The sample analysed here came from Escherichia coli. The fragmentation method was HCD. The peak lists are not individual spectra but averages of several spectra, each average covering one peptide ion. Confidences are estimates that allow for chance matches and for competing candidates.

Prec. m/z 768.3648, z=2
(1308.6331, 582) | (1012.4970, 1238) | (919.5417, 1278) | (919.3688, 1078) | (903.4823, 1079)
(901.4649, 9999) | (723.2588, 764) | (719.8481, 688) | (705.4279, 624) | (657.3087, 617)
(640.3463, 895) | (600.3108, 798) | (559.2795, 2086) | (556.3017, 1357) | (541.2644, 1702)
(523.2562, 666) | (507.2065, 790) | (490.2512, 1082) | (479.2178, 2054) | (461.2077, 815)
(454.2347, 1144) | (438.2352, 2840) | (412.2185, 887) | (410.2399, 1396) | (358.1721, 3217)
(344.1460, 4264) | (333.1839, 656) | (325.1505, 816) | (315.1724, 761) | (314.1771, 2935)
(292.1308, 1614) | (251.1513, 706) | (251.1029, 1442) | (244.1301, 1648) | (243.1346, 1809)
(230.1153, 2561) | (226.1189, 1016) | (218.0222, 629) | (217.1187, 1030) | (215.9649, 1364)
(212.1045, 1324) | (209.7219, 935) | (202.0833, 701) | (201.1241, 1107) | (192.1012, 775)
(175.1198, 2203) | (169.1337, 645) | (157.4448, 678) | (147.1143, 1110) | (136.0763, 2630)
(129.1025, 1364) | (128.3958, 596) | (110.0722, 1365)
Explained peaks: 147.1143 y(1), 490.2512 y(4), 901.4649 y(8), 344.1460 b(3), 507.2065 b(4), 129.1025 y(1)-H2O, 244.1301 y(2)-H2O, 1012.4970 y(9)-NH3, 201.1241 a(2), 479.2178 a(4), 315.1724 SQV internal, 412.2185 PSQV internal, 541.2644 PSQVE internal, 136.0763 immonium Y
Interpretation: IDDYQPSQVEVDK (0.90)
PTMs: none; Elemental formula: C66H102N16O26; Explained intensity: 39%; Cleavages seen: 5 of 12